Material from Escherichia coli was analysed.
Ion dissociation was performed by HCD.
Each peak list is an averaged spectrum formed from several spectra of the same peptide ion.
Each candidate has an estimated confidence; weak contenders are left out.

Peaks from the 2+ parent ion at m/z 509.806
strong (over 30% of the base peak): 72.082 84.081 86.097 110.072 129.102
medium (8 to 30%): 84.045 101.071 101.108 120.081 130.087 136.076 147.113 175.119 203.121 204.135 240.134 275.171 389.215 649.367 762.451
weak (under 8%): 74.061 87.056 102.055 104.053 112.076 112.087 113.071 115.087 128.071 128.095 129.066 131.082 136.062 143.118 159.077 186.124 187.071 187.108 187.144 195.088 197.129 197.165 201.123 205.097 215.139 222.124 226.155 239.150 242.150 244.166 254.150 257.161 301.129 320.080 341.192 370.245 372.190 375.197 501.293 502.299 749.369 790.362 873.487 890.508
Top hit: KQLFLNAGK
How sure: confident, 99%
Mods: none | Share of listed intensity explained: 66% | Backbone bonds with an ion: 8 of 8 | Taxon: Escherichia coli | Residues whose order the peaks leave open: none
Fragment assignments: 84.081 is imm(K-NH3), 129.102 is y1-H2O, 86.097 is imm(L/I), 147.113 is y1, 204.135 is y2, 120.081 is imm(F), 762.451 is y7, 130.087 is y1-NH3, 101.071 is imm(Q), 84.045 is imm(Q-NH3), 240.134 is b2-NH3, 275.171 is y3, 389.215 is y4, 101.108 is a1, 649.367 is y6, 502.299 is y5, 239.150 is b2-H2O, 186.124 is y2-H2O, 890.508 is y8, 873.487 is y8-NH3, 257.161 is b2, 87.056 is imm(N), 372.190 is y4-NH3, 501.293 is p-NH3++, 375.197 is internal FLN, 370.245 is b3, 187.108 is y2-NH3